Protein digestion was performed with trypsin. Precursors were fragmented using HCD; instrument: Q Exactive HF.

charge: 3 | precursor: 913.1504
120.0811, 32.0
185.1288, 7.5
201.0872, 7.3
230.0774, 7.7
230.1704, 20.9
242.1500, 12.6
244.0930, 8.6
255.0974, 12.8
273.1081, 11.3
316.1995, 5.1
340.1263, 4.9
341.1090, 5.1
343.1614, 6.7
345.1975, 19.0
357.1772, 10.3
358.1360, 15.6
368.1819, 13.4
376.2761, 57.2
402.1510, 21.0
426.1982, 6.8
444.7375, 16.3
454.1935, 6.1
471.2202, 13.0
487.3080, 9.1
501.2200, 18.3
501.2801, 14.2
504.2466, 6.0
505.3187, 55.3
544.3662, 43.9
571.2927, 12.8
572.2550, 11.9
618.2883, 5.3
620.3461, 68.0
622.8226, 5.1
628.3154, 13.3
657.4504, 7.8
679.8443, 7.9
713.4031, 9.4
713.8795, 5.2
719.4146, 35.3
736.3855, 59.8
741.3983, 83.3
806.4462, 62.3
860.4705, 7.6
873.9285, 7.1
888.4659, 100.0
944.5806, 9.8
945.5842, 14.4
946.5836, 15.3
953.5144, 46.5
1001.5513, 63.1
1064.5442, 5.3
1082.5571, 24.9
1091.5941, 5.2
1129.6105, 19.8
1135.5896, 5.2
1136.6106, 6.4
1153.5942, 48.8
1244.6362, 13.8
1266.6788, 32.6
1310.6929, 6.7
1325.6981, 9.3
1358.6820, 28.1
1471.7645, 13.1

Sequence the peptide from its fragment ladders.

The precursor at m/z 913.1504, charge 3+, has a neutral mass of 2736.429 Da.

y series, reading in from the C-terminus, initial value water plus a proton (19.018):
y1 376.2761: +357.2583 = K(+229.16)
y2 505.3187: +129.0426 = E
y3 620.3461: +115.0274 = D
y4 719.4146: +99.0685 = V
y5 806.4462: +87.0316 = S
y6 953.5144: +147.0682 = F
y7 1082.5571: +129.0427 = E
y8 1153.5942: +71.0371 = A
y9 1266.6788: +113.0846 = L/I
Whole peptide (MH+) minus the last y ion: 1470.76 = a gap that this step does not resolve

b ladder as read from the N-terminus, with a proton (1.007) as the base:
b1 345.1975: +344.1902 = D with the terminal +229.16
b3 571.2927: +226.0952 = a gap that could be E + P
b4 628.3154: +57.0227 = G
b5 741.3983: +113.0829 = L/I
b6 888.4659: +147.0676 = F
b7 1001.5513: +113.0854 = L/I
b8 1129.6105: +128.0592 = Q
b9 1244.6362: +115.0257 = D
b10 1358.6820: +114.0458 = N
b11 1471.7645: +113.0825 = L/I

These steps get as far as [TMT6plex]-D[226.0952 Da]GLFLQDNLLAEFSVDEK[TMT6plex], leaving the gaps open. Mass does not tell L from I, so L stands for either.

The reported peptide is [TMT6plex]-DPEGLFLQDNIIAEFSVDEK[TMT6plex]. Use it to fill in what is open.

PE weighs 226.095, for the gap of 226.0952.
Peptide mass: 2736.426 Da (calculated).

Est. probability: 99%
Ions assigned: 888.4659 (b6), 741.3983 (b5), 620.3461 (y3), 1001.5513 (b7), 806.4462 (y5), 376.2761 (y1), 505.3187 (y2), 1153.5942 (y8), 953.5144 (y6), 719.4146 (y4), 1266.6788 (y9), 120.0811 (imm(F)), 1358.6820 (b10), 1082.5571 (y7), 230.1704 (cleaved tag), 1129.6105 (b8), 345.1975 (b1), 358.1360 (internal QDN), 1244.6362 (b9), 628.3154 (b4), 1471.7645 (b11), 471.2202 (internal LQDN), 571.2927 (b3), 242.1500 (internal LQ), 357.1772 (internal LQD), 713.4031 (a5), 487.3080 (y2-H2O), 244.0930 (internal QD), 230.0774 (internal DN), 860.4705 (a6), 185.1288 (internal IA), 201.0872 (internal AE), 343.1614 (internal DNI), 504.2466 (internal FLQD), 1064.5442 (y7-H2O), 1135.5896 (y8-H2O)